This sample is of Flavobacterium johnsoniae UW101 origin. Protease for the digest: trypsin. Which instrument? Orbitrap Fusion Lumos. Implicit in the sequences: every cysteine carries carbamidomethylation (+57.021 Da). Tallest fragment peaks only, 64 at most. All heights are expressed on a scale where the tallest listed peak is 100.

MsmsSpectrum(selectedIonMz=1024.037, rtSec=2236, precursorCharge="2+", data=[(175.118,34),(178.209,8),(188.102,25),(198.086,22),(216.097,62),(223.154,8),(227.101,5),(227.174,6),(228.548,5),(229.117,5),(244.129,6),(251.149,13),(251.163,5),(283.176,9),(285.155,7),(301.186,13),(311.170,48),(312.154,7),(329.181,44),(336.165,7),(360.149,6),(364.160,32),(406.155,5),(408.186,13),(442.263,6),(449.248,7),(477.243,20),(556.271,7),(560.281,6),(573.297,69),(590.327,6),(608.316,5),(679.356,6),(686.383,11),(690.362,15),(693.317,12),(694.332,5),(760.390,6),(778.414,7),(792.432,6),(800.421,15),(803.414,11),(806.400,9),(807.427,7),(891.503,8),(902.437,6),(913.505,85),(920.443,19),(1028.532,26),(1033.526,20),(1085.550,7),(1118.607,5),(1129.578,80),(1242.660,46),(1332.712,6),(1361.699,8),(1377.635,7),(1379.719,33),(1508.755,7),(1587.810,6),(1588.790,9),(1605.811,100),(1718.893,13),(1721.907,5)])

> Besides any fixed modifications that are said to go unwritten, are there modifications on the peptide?
Nope.

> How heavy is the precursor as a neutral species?
The neutral mass is 2046.059 Da, from (m/z − 1.00728) × 2.

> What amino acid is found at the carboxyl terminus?
Residue: arginine (R).

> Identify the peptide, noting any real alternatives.
1. NTILPEHITDLNIPVSDR, 99%

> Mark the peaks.
175.118 y1, 188.102 a2, 198.086 b2-H2O, 216.097 b2, 223.154 internal-HI-CO, 227.101 internal-PE, 227.174 internal-IL, 229.117 internal-DL, 251.149 internal-HI, 301.186 a3, 311.170 b3-H2O, 312.154 b3-NH3, 329.181 b3, 360.149 y3-NH3, 364.160 internal-PEH, 442.263 b4, 477.243 internal-LPEH, 556.271 y5-NH3, 573.297 y5, 686.383 y6, 690.362 y12++, 693.317 internal-PEHITD, 800.421 y7, 803.414 y14++, 913.505 y8, 1028.532 y9, 1129.578 y10, 1242.660 y11, 1361.699 b12, 1379.719 y12, 1508.755 y13, 1587.810 y14-H2O, 1588.790 y14-NH3, 1605.811 y14, 1718.893 y15

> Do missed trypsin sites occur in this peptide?
It has none.

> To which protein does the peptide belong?
Hypothetical lipoprotein (Fjoh_4967, A5FA05), residues 274 to 291.